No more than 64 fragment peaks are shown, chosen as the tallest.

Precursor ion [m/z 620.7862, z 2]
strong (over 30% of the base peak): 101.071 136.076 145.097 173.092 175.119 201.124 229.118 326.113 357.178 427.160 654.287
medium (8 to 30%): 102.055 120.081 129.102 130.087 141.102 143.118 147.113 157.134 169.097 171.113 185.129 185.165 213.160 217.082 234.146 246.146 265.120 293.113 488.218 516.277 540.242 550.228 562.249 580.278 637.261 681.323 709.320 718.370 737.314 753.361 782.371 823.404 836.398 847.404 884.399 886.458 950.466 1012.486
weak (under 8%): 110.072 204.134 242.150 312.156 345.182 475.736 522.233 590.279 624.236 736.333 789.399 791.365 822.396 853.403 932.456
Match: DLQMVNITC[Trioxidation]R - high
Formula: C48H85N15O19S2 | Calculated mass: 1239.5588 Da | Mass error: -0.7 ppm | Explained intensity: 51% | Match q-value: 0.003 | Protein: Prohibitin-2 (PHB2, P50085) | Measured neutral mass: 1239.558 Da | Residues whose order the peaks leave open: D1-L2
Peak annotations:
m/z 175.119: y(1) +R
m/z 326.113: y(2) +C[Trioxidation]
m/z 427.160: y(3) +T
m/z 540.242: y(4) +I
m/z 654.287: y(5) +N
m/z 753.361: y(6) +V
m/z 884.399: y(7) +M
m/z 229.118: b(2) +DL
m/z 357.178: b(3) +Q
m/z 488.218: b(4) +M
m/z 522.233: y(4)-H2O
m/z 637.261: y(5)-NH3
m/z 736.333: y(6)-NH3
m/z 201.124: a(2)
m/z 242.150: int LQ
m/z 101.071: Q immonium

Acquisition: Sample from Saccharomyces cerevisiae. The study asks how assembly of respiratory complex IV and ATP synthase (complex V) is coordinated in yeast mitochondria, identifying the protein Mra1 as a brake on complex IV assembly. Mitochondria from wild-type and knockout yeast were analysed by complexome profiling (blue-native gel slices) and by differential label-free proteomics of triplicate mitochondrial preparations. Digestion enzyme: trypsin. The instrument in this experiment was Orbitrap Exploris 480.